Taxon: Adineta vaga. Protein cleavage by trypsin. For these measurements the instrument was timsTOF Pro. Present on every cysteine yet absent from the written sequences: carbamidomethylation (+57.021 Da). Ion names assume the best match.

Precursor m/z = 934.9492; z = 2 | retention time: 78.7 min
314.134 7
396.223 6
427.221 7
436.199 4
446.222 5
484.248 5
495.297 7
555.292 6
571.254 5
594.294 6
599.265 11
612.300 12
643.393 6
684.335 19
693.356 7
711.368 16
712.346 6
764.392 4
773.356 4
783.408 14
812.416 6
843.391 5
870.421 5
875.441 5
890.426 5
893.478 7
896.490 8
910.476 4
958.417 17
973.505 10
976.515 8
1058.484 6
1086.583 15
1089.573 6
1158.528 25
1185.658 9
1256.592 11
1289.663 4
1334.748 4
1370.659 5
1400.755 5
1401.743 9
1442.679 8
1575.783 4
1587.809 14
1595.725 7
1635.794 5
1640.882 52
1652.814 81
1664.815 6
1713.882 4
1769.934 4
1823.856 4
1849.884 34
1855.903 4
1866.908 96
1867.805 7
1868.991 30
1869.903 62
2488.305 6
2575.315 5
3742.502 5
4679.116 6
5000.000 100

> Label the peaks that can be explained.
* 314.134 = b3
* 396.223 = int PIGQ
* 427.221 = b4
* 436.199 = y4
* 495.297 = int PIGQV
* 571.254 = y10-NH3²⁺
* 594.294 = b6-H2O
* 599.265 = y5
* 612.300 = b6
* 684.335 = y12-H2O²⁺
* 693.356 = b7-H2O
* 711.368 = b7
* 712.346 = y6
* 812.416 = b8
* 843.391 = y7
* 893.478 = b9-H2O
* 958.417 = y8
* 1158.528 = y10
* 1442.679 = y13
* 1635.794 = y15-NH3
* 1652.814 = y15

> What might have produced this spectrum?
* DTPIGQVTVDMIYGGM(ox)R - high